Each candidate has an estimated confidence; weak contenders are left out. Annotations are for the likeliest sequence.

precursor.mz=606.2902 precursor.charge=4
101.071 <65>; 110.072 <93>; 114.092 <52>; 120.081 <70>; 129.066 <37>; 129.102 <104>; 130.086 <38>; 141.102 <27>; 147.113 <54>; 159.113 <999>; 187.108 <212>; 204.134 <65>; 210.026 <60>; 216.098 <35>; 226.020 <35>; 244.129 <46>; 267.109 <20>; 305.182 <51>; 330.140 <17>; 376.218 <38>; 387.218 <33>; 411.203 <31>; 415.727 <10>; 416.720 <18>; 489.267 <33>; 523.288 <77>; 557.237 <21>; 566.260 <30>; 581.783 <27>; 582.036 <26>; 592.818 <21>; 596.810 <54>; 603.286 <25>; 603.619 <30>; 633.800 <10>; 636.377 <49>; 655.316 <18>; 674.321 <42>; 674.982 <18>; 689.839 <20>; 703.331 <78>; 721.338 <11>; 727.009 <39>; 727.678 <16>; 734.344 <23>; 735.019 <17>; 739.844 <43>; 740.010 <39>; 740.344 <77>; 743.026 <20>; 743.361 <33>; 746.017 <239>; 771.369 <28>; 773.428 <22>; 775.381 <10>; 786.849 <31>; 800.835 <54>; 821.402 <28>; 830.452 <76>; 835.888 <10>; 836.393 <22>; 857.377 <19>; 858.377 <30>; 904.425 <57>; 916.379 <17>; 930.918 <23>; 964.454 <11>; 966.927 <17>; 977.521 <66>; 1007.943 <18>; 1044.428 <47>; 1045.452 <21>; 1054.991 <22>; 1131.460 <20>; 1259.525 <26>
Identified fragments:
  101.07 imm. Q
  110.07 imm. H
  120.08 imm. F
  129.07 internal GA
  129.10 y1-H2O
  130.09 y1-NH3
  147.11 y1
  159.11 a2
  187.11 b2
  204.13 y2
  216.10 internal SQ
  244.13 b3
  267.11 internal HE
  305.18 y3
  376.22 y4
  387.22 y7 2+
  415.73 y8 2+
  489.27 y9 2+
  523.29 y5
  596.81 y11 2+
  603.29 y16 3+
  603.62 y16 3+ isotope
  636.38 y6
  655.32 y18 3+
  674.32 y19 3+
  689.84 y13 2+
  703.33 y20 3+
  727.01 y21 3+
  740.34 b22 3+
  746.02 y22 3+
  771.37 y14 2+
  773.43 y7
  830.45 y8
  835.89 y15 2+
  904.43 y16 2+
  977.52 y9
Candidate sequences:
1. SVGASGGVHEYADSQFGHIFATGK [99%]
Mods: none | Molecular formula: C107H156N30O35 | Theoretical neutral mass: 2421.1349 Da | Share of listed intensity explained: 75% | Cleavages seen: 19 of 23 | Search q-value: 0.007 | Neutral mass: 2421.132 Da | Termini: one end was not made by the enzyme | Residues the ladder does not order: S1-V2, G7-V8, A12-D13, S14-Q15

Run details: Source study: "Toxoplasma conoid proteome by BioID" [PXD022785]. Species of origin: Toxoplasma gondii RH. The sample: strain: RH Δku80 TATi; material: tachyzoites; treatment: biotin; dose: 150 µM; time: 24 h; medium: ED1 medium in human foreskin fibroblasts; extract: streptavidin pulldown. The digestion used trypsin. Measured on Q Exactive.